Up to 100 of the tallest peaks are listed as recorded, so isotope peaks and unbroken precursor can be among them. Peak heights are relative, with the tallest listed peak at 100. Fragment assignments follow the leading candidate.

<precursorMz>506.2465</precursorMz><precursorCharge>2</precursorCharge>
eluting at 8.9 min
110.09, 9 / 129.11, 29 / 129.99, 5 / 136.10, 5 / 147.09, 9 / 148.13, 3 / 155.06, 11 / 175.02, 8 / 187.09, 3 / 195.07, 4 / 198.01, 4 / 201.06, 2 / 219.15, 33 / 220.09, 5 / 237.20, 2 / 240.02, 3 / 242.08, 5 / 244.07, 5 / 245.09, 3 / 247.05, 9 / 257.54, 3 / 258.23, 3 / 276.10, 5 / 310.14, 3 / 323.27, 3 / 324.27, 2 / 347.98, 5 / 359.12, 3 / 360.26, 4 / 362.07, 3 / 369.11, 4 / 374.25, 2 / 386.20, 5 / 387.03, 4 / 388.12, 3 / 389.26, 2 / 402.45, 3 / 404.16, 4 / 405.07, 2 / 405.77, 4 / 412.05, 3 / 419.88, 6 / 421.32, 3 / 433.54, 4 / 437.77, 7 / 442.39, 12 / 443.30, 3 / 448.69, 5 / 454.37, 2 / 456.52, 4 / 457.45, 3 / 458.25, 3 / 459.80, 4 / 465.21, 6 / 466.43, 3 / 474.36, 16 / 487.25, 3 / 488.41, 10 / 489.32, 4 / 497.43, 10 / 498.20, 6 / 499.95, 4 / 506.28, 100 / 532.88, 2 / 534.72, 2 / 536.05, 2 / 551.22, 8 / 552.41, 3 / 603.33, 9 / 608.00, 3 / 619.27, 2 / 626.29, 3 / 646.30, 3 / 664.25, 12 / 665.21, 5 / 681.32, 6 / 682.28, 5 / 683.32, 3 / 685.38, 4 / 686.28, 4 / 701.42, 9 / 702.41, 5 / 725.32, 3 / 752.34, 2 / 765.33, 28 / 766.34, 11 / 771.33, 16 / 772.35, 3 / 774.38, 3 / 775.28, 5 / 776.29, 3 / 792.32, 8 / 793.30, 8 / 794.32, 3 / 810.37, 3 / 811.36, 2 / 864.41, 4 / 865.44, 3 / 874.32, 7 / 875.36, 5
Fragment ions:
- y1 +K, 147.09
- y2 +E, 276.10
- y3 +Q, 404.16
- y4 +M(ox), 551.22
- y5 +L, 664.25
- y6 +T, 765.33
- y7 +V, 864.41
- b2 +M(ox)V, 247.05
- y1-H2O, 129.11
- y3-H2O, 386.20
- y5-H2O, 646.30
- y6-H2O^2, 374.25
- a2, 219.15
- parent-H2O^2, 497.43
- y4+i, 552.41
- y5+i, 665.21
- y6+i, 766.34
Candidate peptides: {"M(ox)VTLM(ox)QEK": "99%"}
Modifications: oxidation on M1 and oxidation on M5
Elemental formula: C41H74N10O15S2
Theoretical neutral mass: 1010.4777 Da
Error: +0.8 ppm
Explained intensity: 28%
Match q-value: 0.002

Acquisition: The sample was taken from Homo sapiens. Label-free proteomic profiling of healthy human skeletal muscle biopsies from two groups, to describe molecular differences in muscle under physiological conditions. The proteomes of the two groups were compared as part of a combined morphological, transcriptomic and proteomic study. Cryosections lysed in SDS buffer with sonication, reduced (TCEP), alkylated (IAA), S-Trap trypsin digestion; nano-LC C18 120 min gradient, DIA acquisition on Orbitrap with iRT standards; MaxQuant library-based LFQ. Experimental condition: material: skeletal muscle biopsy; clinical group: healthy (no neuromuscular disorder); extract: whole tissue protein lysate, tryptic digest. Digestion protease: trypsin. Acquired on Orbitrap Fusion Lumos with HCD. MS2 resolution: low (0.5 m/z tolerance).